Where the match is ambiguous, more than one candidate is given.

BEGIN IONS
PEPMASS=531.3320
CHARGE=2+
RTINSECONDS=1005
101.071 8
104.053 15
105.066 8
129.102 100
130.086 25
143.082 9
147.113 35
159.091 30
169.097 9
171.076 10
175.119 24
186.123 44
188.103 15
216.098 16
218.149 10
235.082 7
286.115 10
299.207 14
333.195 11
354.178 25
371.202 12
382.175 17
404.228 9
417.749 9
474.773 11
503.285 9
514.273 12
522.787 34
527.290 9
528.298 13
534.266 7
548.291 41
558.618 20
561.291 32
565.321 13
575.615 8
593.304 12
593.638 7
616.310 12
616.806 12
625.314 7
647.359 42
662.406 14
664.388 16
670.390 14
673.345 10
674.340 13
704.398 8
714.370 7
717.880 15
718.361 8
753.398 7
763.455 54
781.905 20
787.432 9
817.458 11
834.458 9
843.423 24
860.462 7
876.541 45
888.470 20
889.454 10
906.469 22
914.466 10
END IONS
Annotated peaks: 129.102 y1-H2O+, 130.086 y1-NH3+, 147.113 y1+, 169.097 b2-NH3+, 186.123 b2+, 299.207 b3+, 662.406 y6+, 763.455 y7+, 876.541 y8+
Peptide call: GKITSTLTLK (confidence 90%)
Share of listed intensity explained: 30%
Backbone bonds with an ion: 4 of 9
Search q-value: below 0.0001
Taxon: Akkermansia muciniphila
Residues the ladder does not order: G1-K2, S5-L9
Looks chimeric with: GGNGLVSFRR (2+), giving 175.119 y1+, 286.115 b4+, 565.321 y4+, 664.388 y5+, 888.470 b9+

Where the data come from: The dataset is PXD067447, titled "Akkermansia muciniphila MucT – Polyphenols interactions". Derived from Akkermansia muciniphila ATCC BAA-835. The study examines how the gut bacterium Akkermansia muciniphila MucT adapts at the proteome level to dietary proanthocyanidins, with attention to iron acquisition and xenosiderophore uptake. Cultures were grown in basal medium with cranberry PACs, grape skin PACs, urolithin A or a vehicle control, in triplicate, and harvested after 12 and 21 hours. Conditions of this sample: strain: MucT (ATCC BAA-835); material: cells; medium: basal medium; treatment: vehicle control; time: 12 h. Protein digestion was performed with trypsin. Instrument: Orbitrap Exploris 480, HCD.